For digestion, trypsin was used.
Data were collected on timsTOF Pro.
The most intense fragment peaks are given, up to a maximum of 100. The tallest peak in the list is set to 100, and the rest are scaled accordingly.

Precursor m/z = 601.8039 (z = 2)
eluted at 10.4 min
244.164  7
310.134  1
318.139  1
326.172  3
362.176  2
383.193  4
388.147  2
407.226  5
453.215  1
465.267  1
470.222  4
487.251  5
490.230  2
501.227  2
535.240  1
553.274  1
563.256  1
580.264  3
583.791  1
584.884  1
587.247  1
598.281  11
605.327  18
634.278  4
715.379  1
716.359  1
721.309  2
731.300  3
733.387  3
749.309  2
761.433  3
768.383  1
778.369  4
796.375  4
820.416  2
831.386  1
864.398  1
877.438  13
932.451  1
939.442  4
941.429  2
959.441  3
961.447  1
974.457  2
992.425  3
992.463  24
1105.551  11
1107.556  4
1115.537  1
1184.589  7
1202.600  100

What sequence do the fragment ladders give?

The 2+ precursor ion, m/z 601.8039, has neutral mass 1201.593 Da.

y series | from C-terminus | start H2O + H+ (19.018):
y2 244.164: +225.146 = perhaps K + P (order unknown)
y3 407.226: +163.062 = Y
y5 605.327: +198.101 = perhaps P + T (order unknown)
y6 733.387: +128.060 = Q
y7 820.416: +87.029 = S
y8 877.438: +57.022 = G
y9 992.463: +115.025 = D
y10 1105.551: +113.088 = L/I
From the final y ion to the whole peptide (MH+): 97.05 = P

b-ion ladder, read starting at the N-terminus, from a single proton (1.007):
b 326.172: +325.165 = residues left unassigned
b 383.193: +57.021 = G
b 470.222: +87.029 = S
b 598.281: +128.059 = Q
b 796.375: +198.094 = perhaps P + T (order unknown)
b 959.441: +163.066 = Y
Between the last b ion and the whole peptide (MH+ - H2O): 225.15 = perhaps K + P (order unknown)

That gives PLDGSQ[198.094]Y[225.146]; these steps do not settle the rest. L = Leu or Ile.

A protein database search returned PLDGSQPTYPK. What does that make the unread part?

PT accounts for the 198.094 gap (calc. 198.100).
PK accounts for the 225.146 gap (calc. 225.148).
Whole peptide: calculated 1201.598 Da, measured 1201.593.

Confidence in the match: very high
Labelled peaks:
* 244.164 = y2
* 326.172 = b3
* 383.193 = b4
* 388.147 = int(DGSQ)
* 407.226 = y3
* 470.222 = b5
* 490.230 = int(QPTY)
* 553.274 = y10++
* 580.264 = b6-H2O
* 598.281 = b6
* 605.327 = y5
* 715.379 = y6-H2O
* 716.359 = y6-NH3
* 733.387 = y6
* 768.383 = a8
* 778.369 = b8-H2O
* 796.375 = b8
* 820.416 = y7
* 877.438 = y8
* 941.429 = b9-H2O
* 959.441 = b9
* 974.457 = y9-H2O
* 992.463 = y9
* 1105.551 = y10
* 1202.600 = p